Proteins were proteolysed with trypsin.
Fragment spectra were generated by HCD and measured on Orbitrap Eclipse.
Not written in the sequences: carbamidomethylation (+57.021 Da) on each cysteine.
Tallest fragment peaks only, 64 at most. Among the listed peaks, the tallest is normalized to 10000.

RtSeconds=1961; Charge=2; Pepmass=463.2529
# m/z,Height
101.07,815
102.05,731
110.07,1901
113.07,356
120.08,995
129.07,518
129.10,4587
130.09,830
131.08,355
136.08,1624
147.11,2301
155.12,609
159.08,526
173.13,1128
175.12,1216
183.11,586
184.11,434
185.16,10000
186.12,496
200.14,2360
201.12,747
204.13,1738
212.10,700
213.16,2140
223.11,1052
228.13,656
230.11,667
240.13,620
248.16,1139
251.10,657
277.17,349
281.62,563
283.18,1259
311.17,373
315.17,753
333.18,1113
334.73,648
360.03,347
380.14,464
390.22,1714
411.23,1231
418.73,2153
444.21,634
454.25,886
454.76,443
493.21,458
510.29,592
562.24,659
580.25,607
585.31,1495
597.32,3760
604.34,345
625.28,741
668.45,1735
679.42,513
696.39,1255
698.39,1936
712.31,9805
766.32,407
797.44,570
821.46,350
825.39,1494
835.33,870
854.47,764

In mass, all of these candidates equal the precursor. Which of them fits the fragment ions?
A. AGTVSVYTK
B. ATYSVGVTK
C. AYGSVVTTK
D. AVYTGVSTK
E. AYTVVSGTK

Final answer: A, AGTVSVYTK.

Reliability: confident
Marked peaks:
- y1-18, 129.10
- y5, 597.32
- y1, 147.11
- y8-18(2+), 418.73
- y7-18(2+), 390.22
- imm Y, 136.08
- y6, 696.39
- y3, 411.23
- y2, 248.16
- prec-18(2+), 454.25
- y1-17, 130.09
- a2, 101.07
- y8, 854.47
- b3-18, 212.10
- b3, 230.11
- y4, 510.29
- y7, 797.44
- b2, 129.07
- b4-18, 311.17